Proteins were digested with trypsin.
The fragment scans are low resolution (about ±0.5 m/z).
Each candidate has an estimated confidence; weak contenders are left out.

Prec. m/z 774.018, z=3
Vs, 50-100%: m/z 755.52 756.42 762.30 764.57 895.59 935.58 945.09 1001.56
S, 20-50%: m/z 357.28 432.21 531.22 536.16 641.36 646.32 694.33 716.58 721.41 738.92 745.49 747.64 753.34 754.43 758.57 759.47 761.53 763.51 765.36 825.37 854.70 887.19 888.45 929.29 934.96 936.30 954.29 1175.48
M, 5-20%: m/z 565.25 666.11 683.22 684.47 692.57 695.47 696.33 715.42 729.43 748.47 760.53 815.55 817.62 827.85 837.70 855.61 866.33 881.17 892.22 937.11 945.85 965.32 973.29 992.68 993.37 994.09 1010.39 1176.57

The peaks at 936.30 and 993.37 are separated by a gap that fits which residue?
The peaks are 57.07 apart, matching glycine (G) with residue mass 57.02.

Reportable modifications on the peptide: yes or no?
Yes; carbamidomethylation on C3 and carbamidomethylation on C6.

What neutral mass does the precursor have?
The expression (m/z − 1.00728) × 3 evaluates to 2319.032 Da.

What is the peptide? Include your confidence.
TGC[Carbamidomethyl]IVC[Carbamidomethyl]NMGHSNTEIDVGSLR, probability 99%

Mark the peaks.
432.21 -> y4 or b4, 531.22 -> y5 or b5, 646.32 -> y6, 666.11 -> b12^2, 721.41 -> y19^3, 758.57 -> y14^2, 759.47 -> y7, 760.53 -> y7 M+1, 815.55 -> y15^2, 837.70 -> b15^2, 888.45 -> y8, 895.59 -> y16^2 or b16^2, 936.30 -> b8, 937.11 -> b8 M+1, 945.09 -> y17^2 or b17^2, 973.29 -> b18^2, 993.37 -> b9, 1001.56 -> y18^2

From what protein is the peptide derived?
Adenosylhomocysteinase (A0A8W8LLR5), residues 391 to 411 (shared; other genes: 6).

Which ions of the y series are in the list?
y6, y7, y8, y14, y15, y18 and y19.